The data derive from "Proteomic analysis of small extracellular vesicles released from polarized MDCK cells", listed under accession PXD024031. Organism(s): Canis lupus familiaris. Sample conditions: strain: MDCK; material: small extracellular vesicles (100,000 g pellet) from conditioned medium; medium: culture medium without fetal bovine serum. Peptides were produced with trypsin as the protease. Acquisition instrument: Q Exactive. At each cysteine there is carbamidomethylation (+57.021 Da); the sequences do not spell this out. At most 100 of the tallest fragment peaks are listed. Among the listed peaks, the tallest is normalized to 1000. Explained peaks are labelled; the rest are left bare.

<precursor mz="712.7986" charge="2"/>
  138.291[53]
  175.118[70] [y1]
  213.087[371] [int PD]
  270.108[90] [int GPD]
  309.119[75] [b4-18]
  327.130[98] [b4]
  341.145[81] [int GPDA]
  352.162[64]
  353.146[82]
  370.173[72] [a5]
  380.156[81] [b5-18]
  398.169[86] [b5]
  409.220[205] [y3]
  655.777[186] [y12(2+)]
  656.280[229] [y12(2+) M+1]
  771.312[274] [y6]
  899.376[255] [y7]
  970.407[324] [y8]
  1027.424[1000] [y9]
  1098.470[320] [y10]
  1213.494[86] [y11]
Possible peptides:
1. GGPDAGAQCSDAYR [0.99]
Elemental formula: C56H85N19O23S | Monoisotopic mass: 1423.5786 Da | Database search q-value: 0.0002 | Precursor neutral mass: 1423.583 Da | Order not shown by the fragments: C9-D11, A12-Y13